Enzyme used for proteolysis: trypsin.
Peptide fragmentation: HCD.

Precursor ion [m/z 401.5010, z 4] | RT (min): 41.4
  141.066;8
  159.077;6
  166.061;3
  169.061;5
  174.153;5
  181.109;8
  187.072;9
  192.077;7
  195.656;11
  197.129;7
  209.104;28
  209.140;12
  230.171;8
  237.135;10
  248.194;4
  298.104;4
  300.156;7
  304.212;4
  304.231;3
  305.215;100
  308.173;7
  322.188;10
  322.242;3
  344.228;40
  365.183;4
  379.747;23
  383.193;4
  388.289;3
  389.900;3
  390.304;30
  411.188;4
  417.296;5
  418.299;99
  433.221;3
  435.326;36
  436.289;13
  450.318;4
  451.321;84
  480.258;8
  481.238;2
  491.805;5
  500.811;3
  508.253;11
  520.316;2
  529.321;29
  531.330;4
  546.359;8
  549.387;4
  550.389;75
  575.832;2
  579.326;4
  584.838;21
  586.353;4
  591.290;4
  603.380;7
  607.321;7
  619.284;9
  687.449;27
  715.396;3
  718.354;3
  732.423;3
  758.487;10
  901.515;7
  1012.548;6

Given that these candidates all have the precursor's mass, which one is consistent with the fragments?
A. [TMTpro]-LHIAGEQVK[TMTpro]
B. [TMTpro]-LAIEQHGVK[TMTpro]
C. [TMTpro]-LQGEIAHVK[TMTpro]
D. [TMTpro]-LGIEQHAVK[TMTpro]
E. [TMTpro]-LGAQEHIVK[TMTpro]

The answer is C. b and y ions matched in the spectrum: 3 for A, 4 for B, 13 for C, 5 for D and 5 for E.

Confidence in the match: near certain
Assigned peaks:
159.077,int. GE-CO
169.061,int. GE-H2O
181.109,int. AH-CO
187.072,int. GE
209.104,int. AH
209.140,int. HV-CO
237.135,int. HV
300.156,int. GEI
305.215,whole tag
308.173,int. AHV
322.188,int. IAH
344.228,y3 2+
379.747,y4 2+
390.304,a1
418.299,b1
436.289,y5 2+
451.321,y1
491.805,y6-H2O 2+
500.811,y6 2+
520.316,y7-H2O 2+
529.321,y7 2+
546.359,b2
550.389,y2
584.838,y8-NH3 2+
586.353,b3-NH3
603.380,b3
687.449,y3
715.396,b4-NH3
732.423,b4
758.487,y4